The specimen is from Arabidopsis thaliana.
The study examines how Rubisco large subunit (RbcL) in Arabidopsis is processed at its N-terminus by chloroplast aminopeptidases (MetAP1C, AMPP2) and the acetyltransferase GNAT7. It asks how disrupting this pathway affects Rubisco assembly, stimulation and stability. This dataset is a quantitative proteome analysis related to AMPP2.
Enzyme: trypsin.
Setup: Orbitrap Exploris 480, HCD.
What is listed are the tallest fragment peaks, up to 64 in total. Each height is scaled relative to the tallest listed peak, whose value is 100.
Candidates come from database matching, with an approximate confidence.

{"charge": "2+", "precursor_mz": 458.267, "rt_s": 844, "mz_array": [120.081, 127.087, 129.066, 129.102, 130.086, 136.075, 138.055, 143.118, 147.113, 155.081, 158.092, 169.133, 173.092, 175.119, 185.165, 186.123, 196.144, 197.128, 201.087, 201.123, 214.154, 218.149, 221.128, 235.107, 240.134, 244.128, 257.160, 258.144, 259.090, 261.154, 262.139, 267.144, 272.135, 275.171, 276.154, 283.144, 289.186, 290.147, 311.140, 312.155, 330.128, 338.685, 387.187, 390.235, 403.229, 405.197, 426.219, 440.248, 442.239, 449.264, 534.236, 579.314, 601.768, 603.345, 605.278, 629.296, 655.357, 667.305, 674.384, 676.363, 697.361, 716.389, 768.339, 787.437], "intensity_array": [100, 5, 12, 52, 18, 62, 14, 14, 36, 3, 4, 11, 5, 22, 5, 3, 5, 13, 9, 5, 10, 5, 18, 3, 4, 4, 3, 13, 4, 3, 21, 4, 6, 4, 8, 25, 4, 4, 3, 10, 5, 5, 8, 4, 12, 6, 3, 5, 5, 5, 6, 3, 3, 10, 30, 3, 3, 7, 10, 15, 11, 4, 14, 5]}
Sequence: QIAGGVTAAK
Estimated confidence: 80%
Alternatives: QILREEK (confidence 5%)
Another sequence also explains some of the peaks.
Precursor neutral mass: 914.519 Da
Peak labels (first sequence):
129.102 → y1-H2O
147.113 → y1
130.086 → y1-NH3
674.384 → y8
214.154 → a2
603.345 → y7
218.149 → y2
449.264 → precursor-H2O++
201.123 → y2-NH3
289.186 → y3
390.235 → y4